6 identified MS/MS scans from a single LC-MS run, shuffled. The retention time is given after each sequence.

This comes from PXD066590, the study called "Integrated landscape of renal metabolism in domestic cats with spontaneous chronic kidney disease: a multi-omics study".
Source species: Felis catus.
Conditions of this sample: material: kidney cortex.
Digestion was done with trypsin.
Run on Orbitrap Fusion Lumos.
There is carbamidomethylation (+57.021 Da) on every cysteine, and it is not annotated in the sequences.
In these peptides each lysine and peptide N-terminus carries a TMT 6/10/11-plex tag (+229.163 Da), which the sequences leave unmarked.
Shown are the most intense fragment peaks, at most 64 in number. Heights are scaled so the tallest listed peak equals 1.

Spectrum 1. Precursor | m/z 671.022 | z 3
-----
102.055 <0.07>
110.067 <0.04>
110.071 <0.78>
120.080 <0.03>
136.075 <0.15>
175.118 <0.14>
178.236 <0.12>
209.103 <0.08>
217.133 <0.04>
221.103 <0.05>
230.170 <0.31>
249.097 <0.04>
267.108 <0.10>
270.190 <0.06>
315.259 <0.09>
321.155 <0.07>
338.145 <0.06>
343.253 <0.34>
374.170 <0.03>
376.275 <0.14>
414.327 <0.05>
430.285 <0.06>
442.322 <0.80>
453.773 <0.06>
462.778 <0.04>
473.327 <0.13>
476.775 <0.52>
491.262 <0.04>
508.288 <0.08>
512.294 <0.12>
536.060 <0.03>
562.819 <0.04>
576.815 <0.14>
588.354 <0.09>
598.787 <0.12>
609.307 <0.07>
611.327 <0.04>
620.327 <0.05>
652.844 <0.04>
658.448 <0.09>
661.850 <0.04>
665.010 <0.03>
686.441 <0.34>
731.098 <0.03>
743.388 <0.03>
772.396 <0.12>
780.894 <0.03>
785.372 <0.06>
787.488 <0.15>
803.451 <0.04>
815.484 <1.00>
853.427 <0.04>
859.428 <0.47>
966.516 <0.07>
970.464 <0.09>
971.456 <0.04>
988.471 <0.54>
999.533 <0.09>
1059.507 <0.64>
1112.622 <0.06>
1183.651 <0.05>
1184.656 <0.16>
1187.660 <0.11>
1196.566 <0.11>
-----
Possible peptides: {"LVPFEHAESTYGLYR": 0.99}
What each peak is: [(175.12, "y1"), (508.29, "y4"), (772.40, "y6"), (859.43, "y7"), (988.47, "y8"), (1059.51, "y9"), (1196.57, "y10"), (598.79, "y10++"), (785.37, "y13++"), (343.25, "b1"), (442.32, "b2"), (686.44, "b4"), (815.48, "b5"), (476.78, "b6++"), (512.29, "b7++"), (576.82, "b8++"), (620.33, "b9++"), (780.89, "b12++"), (321.16, "y2-NH3"), (491.26, "y4-NH3"), (970.46, "y8-H2O"), (611.33, "b9-H2O++"), (661.85, "b10-H2O++"), (315.26, "a1"), (414.33, "a2"), (658.45, "a4"), (787.49, "a5"), (665.01, "p-H2O+++"), (209.10, "internal HA"), (249.10, "internal EH-H2O"), (267.11, "internal EH"), (338.15, "internal EHA"), (374.17, "internal PFE"), (102.06, "imm(E)"), (110.07, "imm(H)"), (120.08, "imm(F)"), (136.08, "imm(Y)"), (230.17, "cleaved tag")]
Eluted at 111.0 min

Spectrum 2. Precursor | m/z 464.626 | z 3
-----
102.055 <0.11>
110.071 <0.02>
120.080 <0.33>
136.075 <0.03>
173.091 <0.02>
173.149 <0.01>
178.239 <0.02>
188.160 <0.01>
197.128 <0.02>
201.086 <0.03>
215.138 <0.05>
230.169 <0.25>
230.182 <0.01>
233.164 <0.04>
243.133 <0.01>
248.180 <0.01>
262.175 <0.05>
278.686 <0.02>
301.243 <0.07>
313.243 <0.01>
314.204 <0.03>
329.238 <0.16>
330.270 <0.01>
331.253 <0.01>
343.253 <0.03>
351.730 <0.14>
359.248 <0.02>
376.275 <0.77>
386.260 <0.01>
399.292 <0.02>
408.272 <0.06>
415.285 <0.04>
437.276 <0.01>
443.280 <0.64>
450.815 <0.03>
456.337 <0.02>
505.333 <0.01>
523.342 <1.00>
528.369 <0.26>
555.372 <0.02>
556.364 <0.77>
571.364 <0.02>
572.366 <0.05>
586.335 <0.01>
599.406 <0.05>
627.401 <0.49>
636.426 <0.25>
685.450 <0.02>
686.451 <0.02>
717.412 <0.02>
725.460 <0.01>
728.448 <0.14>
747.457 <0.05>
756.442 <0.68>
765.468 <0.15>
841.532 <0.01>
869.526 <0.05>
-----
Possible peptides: {"VNLAELFK": 0.99}
What each peak is: [(376.28, "y1"), (523.34, "y2"), (262.18, "y2++"), (636.43, "y3"), (765.47, "y4"), (329.24, "b1"), (443.28, "b2"), (556.36, "b3"), (627.40, "b4"), (756.44, "b5"), (869.53, "b6"), (359.25, "y1-NH3"), (505.33, "y2-H2O"), (747.46, "y4-H2O"), (301.24, "a1"), (415.29, "a2"), (528.37, "a3"), (599.41, "a4"), (728.45, "a5"), (841.53, "a6"), (173.09, "internal AE-CO"), (201.09, "internal AE"), (215.14, "internal EL-CO"), (243.13, "internal EL"), (102.06, "imm(E)"), (120.08, "imm(F)"), (230.17, "cleaved tag")]
Eluted at 144.5 min

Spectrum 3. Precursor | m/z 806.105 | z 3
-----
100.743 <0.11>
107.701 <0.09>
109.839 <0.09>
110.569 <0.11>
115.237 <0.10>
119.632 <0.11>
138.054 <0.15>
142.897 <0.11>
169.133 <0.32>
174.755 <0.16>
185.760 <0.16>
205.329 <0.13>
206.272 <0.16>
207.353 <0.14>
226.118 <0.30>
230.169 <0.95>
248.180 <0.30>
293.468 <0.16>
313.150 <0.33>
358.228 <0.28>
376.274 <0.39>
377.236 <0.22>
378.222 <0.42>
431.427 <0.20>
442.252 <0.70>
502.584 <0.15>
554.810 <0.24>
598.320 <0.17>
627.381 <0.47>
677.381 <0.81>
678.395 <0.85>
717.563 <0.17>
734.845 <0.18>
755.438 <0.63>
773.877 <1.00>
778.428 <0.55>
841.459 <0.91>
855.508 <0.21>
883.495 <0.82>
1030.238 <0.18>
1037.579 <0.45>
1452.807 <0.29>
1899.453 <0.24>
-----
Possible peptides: {"FIHQQPQSPSPVYGSSAK": 0.99}
What each peak is: [(376.27, "y1"), (678.40, "y5"), (841.46, "y6"), (1037.58, "y8"), (377.24, "b1"), (627.38, "b3"), (755.44, "b4"), (378.22, "b4++"), (883.50, "b5"), (442.25, "b5++"), (554.81, "b7++"), (598.32, "b8++"), (226.12, "internal QP"), (313.15, "internal PQS"), (230.17, "cleaved tag")]
Eluted at 49.4 min

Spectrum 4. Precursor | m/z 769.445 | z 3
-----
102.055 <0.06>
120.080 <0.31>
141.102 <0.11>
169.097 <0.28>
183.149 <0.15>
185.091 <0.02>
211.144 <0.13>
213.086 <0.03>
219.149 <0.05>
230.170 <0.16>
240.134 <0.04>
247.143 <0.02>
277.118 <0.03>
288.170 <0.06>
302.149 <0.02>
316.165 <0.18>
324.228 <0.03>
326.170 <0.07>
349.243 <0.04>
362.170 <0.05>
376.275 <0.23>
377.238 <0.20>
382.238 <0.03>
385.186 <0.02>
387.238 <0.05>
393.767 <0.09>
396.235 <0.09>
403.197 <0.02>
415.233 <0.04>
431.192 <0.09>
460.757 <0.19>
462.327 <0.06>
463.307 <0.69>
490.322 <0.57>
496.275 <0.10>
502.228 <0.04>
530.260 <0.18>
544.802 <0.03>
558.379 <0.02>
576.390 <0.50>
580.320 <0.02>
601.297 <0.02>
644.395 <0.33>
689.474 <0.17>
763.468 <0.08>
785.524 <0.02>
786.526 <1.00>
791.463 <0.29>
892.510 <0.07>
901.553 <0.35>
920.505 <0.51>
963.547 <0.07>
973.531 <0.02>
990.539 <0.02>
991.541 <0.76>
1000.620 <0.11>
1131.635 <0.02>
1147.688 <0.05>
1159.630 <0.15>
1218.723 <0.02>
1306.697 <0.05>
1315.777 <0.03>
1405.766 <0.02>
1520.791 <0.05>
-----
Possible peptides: {"FLPGFEAPAFVDPLLSK": 0.99}
What each peak is: [(376.28, "y1"), (463.31, "y2"), (576.39, "y3"), (689.47, "y4"), (786.53, "y5"), (393.77, "y5++"), (901.55, "y6"), (1000.62, "y7"), (1147.69, "y8"), (1218.72, "y9"), (1315.78, "y10"), (377.24, "b1"), (490.32, "b2"), (644.40, "b4"), (791.46, "b5"), (920.51, "b6"), (991.54, "b7"), (1159.63, "b9"), (1306.70, "b10"), (1405.77, "b11"), (1520.79, "b12"), (558.38, "y3-H2O"), (973.53, "b7-H2O"), (349.24, "a1"), (462.33, "a2"), (763.47, "a5"), (892.51, "a6"), (963.55, "a7"), (1131.64, "a9"), (141.10, "internal AP-CO"), (169.10, "internal AP"), (183.15, "internal LP-CO"), (185.09, "internal DP-CO"), (211.14, "internal LP"), (213.09, "internal DP"), (219.15, "internal FV-CO"), (240.13, "internal APA"), (247.14, "internal FV"), (277.12, "internal FE"), (302.15, "internal PGF"), (316.17, "internal PAF"), (324.23, "internal PLL"), (326.17, "internal DPL"), (362.17, "internal FVD"), (415.23, "internal LPGF"), (431.19, "internal PGFE"), (502.23, "internal PGFEA"), (530.26, "internal PAFVD"), (102.06, "imm(E)"), (120.08, "imm(F)"), (230.17, "cleaved tag")]
Eluted at 162.7 min

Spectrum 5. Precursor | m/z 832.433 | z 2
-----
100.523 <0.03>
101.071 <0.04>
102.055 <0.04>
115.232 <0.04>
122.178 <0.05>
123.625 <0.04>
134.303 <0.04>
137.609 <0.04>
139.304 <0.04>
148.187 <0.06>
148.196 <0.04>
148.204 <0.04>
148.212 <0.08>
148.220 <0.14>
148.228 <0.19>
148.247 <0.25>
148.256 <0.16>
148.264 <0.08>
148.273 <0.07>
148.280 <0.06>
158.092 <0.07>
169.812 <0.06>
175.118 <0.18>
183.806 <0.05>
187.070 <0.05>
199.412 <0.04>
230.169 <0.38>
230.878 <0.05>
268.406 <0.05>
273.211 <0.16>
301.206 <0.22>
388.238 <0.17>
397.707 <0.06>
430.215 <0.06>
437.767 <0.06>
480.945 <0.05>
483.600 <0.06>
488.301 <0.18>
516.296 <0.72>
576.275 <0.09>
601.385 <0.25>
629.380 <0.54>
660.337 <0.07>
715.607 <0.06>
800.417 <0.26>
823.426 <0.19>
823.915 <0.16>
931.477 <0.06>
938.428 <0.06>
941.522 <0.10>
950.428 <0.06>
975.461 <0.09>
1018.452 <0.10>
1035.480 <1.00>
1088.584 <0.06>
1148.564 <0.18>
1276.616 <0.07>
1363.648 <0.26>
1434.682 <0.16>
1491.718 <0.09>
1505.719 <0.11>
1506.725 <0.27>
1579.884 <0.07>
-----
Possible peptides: {"ASQIPSQFSQGER": 0.99}
What each peak is: [(175.12, "y1"), (576.28, "y5"), (938.43, "y8"), (1035.48, "y9"), (1148.56, "y10"), (1276.62, "y11"), (1363.65, "y12"), (301.21, "b1"), (388.24, "b2"), (516.30, "b3"), (629.38, "b4"), (941.52, "b7"), (1088.58, "b8"), (158.09, "y1-NH3"), (1018.45, "y9-NH3"), (273.21, "a1"), (488.30, "a3"), (601.39, "a4"), (823.43, "p-H2O++"), (823.92, "p-NH3++"), (187.07, "internal GE"), (101.07, "imm(Q)"), (102.06, "imm(E)"), (230.17, "cleaved tag")]
Eluted at 43.2 min

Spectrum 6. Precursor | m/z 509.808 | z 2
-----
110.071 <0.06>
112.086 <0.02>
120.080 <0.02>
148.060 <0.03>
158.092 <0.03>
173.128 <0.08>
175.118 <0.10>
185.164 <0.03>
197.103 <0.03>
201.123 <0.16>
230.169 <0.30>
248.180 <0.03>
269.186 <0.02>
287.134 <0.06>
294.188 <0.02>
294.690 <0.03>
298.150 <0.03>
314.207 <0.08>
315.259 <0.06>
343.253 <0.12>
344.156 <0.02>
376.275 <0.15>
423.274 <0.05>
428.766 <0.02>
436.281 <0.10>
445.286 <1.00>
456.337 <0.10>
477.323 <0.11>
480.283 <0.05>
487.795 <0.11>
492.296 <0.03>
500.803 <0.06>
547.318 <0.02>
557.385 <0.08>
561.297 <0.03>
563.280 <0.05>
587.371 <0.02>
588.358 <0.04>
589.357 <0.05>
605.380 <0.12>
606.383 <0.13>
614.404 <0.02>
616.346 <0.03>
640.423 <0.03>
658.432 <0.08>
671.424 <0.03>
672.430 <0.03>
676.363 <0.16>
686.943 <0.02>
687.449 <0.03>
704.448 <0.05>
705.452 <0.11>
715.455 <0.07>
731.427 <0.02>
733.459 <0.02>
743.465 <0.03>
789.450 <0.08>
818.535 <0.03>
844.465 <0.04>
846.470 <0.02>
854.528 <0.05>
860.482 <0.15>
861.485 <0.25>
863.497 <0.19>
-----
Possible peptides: {"LLTTGRE": 0.90}
What each peak is: [(148.06, "y1"), (563.28, "y5"), (676.36, "y6"), (343.25, "b1"), (456.34, "b2"), (557.39, "b3"), (658.43, "b4"), (715.46, "b5"), (436.28, "b6++"), (287.13, "y2-NH3"), (344.16, "y3-NH3"), (640.42, "b4-H2O"), (854.53, "b6-NH3"), (315.26, "a1"), (500.80, "p-H2O++"), (112.09, "imm(R-NH3)"), (230.17, "cleaved tag")]
Eluted at 35.9 min